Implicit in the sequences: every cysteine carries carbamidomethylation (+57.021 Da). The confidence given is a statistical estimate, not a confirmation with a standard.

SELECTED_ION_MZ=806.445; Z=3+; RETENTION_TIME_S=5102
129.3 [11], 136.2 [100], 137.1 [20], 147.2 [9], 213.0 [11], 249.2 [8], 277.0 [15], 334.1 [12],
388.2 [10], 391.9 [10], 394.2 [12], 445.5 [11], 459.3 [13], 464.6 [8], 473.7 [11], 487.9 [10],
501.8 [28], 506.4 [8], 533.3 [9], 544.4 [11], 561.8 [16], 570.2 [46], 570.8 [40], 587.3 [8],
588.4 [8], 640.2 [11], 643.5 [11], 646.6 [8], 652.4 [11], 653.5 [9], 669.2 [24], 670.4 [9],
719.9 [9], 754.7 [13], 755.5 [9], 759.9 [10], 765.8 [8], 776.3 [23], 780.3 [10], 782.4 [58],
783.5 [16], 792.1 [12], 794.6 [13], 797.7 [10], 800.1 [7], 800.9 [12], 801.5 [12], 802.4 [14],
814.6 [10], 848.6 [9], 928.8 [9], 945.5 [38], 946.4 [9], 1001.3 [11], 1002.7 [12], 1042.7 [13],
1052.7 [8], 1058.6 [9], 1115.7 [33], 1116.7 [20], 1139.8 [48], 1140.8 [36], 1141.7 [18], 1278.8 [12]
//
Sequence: ARDVNLIYLGYPDLNQALLQK
Chance of being right: 0.99
PTMs: none
Molecular formula: C110H177N29O32
Intensity explained: 49%
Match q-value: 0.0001
Precursor neutral mass: 2416.313 Da
What each peak is: 136.2 = Imm-Y, 782.4 = b(7), 1139.8 = y(10), 570.2 = y(10)++, 945.5 = b(8), 1140.8 = y(10) 13C, 1115.7 = b(10), 1116.7 = b(10) 13C, 783.5 = b(7) 13C, 802.4 = b(14)++, 1042.7 = y(9), 800.9 = parent-H2O+++, 1278.8 = b(11), 640.2 = b(11)++, 391.9 = b(7)++, 388.2 = y(3), 814.6 = y(7), 147.2 = y(1), 946.4 = b(8) 13C, 1058.6 = b(9), 464.6 = y(8)++

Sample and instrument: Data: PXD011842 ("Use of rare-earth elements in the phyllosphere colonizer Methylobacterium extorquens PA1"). Derived from Methylorubrum extorquens PA1. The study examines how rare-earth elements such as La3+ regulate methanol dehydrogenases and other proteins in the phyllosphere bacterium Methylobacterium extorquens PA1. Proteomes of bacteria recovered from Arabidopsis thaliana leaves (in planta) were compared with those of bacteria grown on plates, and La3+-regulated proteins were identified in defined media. Recorded for this sample: strain: PA1; material: bacterial cells; setting: in planta (Arabidopsis thaliana phyllosphere). The peptides come from proteins digested with trypsin. Data were collected with HCD fragmentation on Orbitrap Fusion. The fragment scans are low resolution (about ±0.5 m/z).